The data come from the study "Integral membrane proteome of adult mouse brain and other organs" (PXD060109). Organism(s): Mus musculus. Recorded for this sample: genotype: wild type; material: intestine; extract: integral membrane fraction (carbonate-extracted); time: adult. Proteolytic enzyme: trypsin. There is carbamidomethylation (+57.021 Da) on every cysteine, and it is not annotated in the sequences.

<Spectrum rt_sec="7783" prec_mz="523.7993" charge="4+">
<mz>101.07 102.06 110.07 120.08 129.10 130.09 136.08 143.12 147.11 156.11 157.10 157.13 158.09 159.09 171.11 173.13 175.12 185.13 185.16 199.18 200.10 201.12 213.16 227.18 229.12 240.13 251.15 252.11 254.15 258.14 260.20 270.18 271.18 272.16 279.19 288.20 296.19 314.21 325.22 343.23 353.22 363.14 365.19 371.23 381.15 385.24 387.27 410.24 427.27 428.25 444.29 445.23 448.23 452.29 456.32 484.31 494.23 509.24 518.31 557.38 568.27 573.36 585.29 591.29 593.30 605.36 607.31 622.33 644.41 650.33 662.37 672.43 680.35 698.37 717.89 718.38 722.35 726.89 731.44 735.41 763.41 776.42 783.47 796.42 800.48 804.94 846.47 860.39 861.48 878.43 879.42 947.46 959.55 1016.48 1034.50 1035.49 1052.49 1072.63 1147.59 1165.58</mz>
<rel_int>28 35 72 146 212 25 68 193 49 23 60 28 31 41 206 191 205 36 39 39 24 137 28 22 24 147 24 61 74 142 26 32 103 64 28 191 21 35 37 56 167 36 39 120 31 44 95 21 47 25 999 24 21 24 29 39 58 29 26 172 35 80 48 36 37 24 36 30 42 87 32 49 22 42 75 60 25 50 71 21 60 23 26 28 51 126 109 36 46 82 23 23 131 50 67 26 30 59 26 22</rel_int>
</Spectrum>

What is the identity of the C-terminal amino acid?
Arginine, written R.

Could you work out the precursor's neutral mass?
First m/z − 1.00728, then × 4: 2091.168 Da.

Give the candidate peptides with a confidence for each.
VASLIGVEGGHLIDSSLGVLR
Posterior probability: 99%

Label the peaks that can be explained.
175.12 (y1) | 288.20 (y2) | 387.27 (y3) | 444.29 (y4) | 557.38 (y5) | 279.19 (y5²⁺) | 644.41 (y6) | 731.44 (y7) | 846.47 (y8) | 959.55 (y9) | 1072.63 (y10) | 605.36 (y11²⁺) | 662.37 (y13²⁺) | 726.89 (y14²⁺) | 776.42 (y15²⁺) | 804.94 (y16²⁺) | 861.48 (y17²⁺) | 171.11 (b2) | 258.14 (b3) | 371.23 (b4) | 484.31 (b5) | 158.09 (y1-NH3) | 271.18 (y2-NH3) | 427.27 (y4-NH3) | 717.89 (y14-H2O²⁺) | 718.38 (y14-NH3²⁺) | 796.42 (y16-NH3²⁺) | 240.13 (b3-H2O) | 353.22 (b4-H2O) | 143.12 (a2) | 343.23 (a4) | 456.32 (a5) | 129.10 (int(GV-CO)) | 157.10 (int(GV)) | 173.13 (int(SL-CO)) | 185.16 (int(VL-CO)) | 199.18 (int(LI-CO)) | 201.12 (int(SL)) | 213.16 (int(VL)) | 227.18 (int(LI)) | 229.12 (int(VE)) | 251.15 (int(HL)) | 252.11 (int(GGH)) | 254.15 (int(ASL-H2O)) | 270.18 (int(IGV)) | 272.16 (int(ASL)) | 296.19 (int(SLI-H2O)) | 314.21 (int(SLI)) | 365.19 (int(GGHL)) | 381.15 (int(EGGH)) | 385.24 (int(ASLI)) | 102.06 (Imm-E) | 110.07 (Imm-H)